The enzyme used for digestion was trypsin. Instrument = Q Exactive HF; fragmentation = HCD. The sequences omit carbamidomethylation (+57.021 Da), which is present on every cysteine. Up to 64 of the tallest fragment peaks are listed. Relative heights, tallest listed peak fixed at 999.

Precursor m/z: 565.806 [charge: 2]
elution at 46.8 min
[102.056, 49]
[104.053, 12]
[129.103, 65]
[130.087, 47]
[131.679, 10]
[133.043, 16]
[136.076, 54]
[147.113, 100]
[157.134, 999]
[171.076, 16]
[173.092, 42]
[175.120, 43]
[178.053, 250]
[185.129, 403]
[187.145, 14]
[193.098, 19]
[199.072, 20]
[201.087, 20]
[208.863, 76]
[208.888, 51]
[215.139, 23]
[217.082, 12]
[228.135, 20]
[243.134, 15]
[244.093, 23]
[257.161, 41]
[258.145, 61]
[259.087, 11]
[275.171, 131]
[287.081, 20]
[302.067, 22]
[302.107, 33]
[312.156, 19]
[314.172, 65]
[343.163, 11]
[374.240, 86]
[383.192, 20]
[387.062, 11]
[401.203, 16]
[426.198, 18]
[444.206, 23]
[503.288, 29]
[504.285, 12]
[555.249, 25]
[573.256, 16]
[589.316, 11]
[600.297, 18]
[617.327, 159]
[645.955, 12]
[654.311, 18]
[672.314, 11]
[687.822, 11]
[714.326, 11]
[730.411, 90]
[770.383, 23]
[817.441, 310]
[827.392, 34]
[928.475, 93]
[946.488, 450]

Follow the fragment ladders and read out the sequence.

The precursor ion at m/z 565.806 carries charge 2+, so its neutral mass is 1129.597 Da.

y series read C-terminus first; origin at water plus a proton (19.018):
y1 147.113: +128.095 = K
y2 275.171: +128.058 = Q
y3 374.240: +99.069 = V
y4 503.288: +129.048 = E
y5 617.327: +114.039 = N
y6 730.411: +113.084 = L/I
y7 817.441: +87.030 = S
y8 946.488: +129.047 = E
The gap from the last y ion to the whole peptide (MH+) is 184.12, which corresponds to a gap that fits A + L/I (order open)

Stepping through the b ions from the N-terminus, beginning from a proton (1.007):
b2 185.129: +184.122 = a gap that fits A + L/I (order open)
b3 314.172: +129.043 = E
b4 401.203: +87.031 = S

Combined: [184.122 Da]ESLNEVQK. These steps give only the mass of each gap. Leu and Ile weigh the same, so both are written L.

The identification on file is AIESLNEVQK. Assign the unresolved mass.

- AI: calculated 184.121, observed 184.122
Whole peptide: calculated 1129.598 Da, measured 1129.597.

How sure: near certain
Ion assignments: 102.056: immonium E; 129.103: y1-H2O; 130.087: y1-NH3; 147.113: y1; 157.134: a2; 185.129: b2; 199.072: ES-H2O internal; 215.139: IE-CO internal; 217.082: ES internal; 228.135: LN internal; 243.134: IE internal; 244.093: NE internal; 257.161: y2-H2O; 258.145: y2-NH3; 275.171: y2; 314.172: b3; 343.163: NEV internal; 374.240: y3; 383.192: b4-H2O; 401.203: b4; 444.206: ESLN internal; 503.288: y4; 600.297: y5-NH3; 617.327: y5; 730.411: y6; 817.441: y7; 928.475: y8-H2O; 946.488: y8